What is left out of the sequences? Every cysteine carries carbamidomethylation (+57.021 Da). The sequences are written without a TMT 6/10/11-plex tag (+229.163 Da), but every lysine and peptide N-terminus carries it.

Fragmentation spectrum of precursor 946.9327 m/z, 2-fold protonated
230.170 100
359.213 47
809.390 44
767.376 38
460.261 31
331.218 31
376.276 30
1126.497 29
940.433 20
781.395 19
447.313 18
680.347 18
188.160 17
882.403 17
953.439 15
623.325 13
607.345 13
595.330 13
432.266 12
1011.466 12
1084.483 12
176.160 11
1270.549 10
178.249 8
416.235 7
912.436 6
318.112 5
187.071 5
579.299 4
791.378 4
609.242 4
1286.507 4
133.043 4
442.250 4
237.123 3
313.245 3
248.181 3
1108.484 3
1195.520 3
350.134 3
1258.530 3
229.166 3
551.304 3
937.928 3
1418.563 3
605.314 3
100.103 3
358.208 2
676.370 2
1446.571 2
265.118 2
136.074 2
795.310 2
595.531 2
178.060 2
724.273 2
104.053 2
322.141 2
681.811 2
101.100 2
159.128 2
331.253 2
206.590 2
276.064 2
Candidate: ETYGEMADCCAK (prob. 0.99)
Mods: only the fixed ones
Theoretical neutral mass: 1891.8520 Da
Matched intensity: 85%
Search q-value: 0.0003
Source protein: Albumin (ALB, P02768)
Peaks accounted for:
230.170 100 <intact tag>
359.213 47 <b1>
809.390 44 <b5>
767.376 38 <y4>
460.261 31 <b2>
331.218 31 <a1>
376.276 30 <y1>
1126.497 29 <b8>
940.433 20 <b6>
781.395 19 <a5>
447.313 18 <y2>
680.347 18 <b4>
188.160 17 <?>
882.403 17 <y5>
953.439 15 <y6>
623.325 13 <b3>
607.345 13 <y3>
595.330 13 <a3>
432.266 12 <a2>
1011.466 12 <b7>
1084.483 12 <y7>
176.160 11 <?>
1270.549 10 <y9>
178.249 8 <?>
416.235 7 <?>
912.436 6 <a6>
318.112 5 <internal-GEM>
187.071 5 <internal-GE>
579.299 4 <?>
791.378 4 <b5-H2O>
609.242 4 <?>
1286.507 4 <?>
133.043 4 <immonium C(cam)>
442.250 4 <b2-H2O>
237.123 3 <internal-TY-CO>
313.245 3 <?>
248.181 3 <?>
1108.484 3 <b8-H2O>
1195.520 3 <y8-H2O>
350.134 3 <internal-YGE>
1258.530 3 <?>
229.166 3 <?>
551.304 3 <?>
937.928 3 <p-H2O++>
1418.563 3 <?>
605.314 3 <b3-H2O>
100.103 3 <?>
358.208 2 <?>
676.370 2 <?>
1446.571 2 <?>
265.118 2 <internal-TY>
136.074 2 <immonium Y>
795.310 2 <?>
595.531 2 <?>
178.060 2 <?>
724.273 2 <?>
104.053 2 <immonium M>
322.141 2 <internal-TYG>
681.811 2 <?>
101.100 2 <?>
159.128 2 <?>
331.253 2 <?>
206.590 2 <?>
276.064 2 <internal-DC>

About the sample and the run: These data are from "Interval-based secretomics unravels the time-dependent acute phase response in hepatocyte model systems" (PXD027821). In terms of species, the sample is from Homo sapiens. Experimental condition: material: secretome (cell culture supernatant). Proteins were subjected to digestion with trypsin. Data were collected on Q Exactive.